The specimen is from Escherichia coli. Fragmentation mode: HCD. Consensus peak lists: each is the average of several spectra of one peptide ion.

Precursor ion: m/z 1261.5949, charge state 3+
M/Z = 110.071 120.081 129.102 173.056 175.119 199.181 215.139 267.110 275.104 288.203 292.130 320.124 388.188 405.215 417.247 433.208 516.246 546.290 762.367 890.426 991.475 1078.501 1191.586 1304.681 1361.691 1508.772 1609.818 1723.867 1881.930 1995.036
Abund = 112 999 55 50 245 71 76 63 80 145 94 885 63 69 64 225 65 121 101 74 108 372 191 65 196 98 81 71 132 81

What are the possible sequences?
DGFLLTMTDDEGNIHELGTNTFGLISTQSEEEIR (firm)

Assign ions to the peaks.
175.119 (y1); 288.203 (y2); 417.247 (y3); 762.367 (y6); 890.426 (y7); 991.475 (y8); 1078.501 (y9); 1191.586 (y10); 1304.681 (y11); 1361.691 (y12); 1508.772 (y13); 1609.818 (y14); 1723.867 (y15); 1881.930 (y17); 1995.036 (y18); 173.056 (b2); 320.124 (b3); 433.208 (b4); 546.290 (b5); 292.130 (a3); 405.215 (a4); 215.139 (internal-LT); 267.110 (internal-HE); 110.071 (imm. H); 120.081 (imm. F)

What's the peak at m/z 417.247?
You are looking at y3 at m/z 417.247, which corresponds to the last 3 residues (EIR), charge 1+.

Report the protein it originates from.
Uncharacterized protein YdiZ (ydiZ, P64479), residues 33 to 66.

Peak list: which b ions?
b2, b3, b4 and b5.

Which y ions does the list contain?
y1, y2, y3, y6, y7, y8, y9, y10, y11, y12, y13, y14, y15, y17 and y18.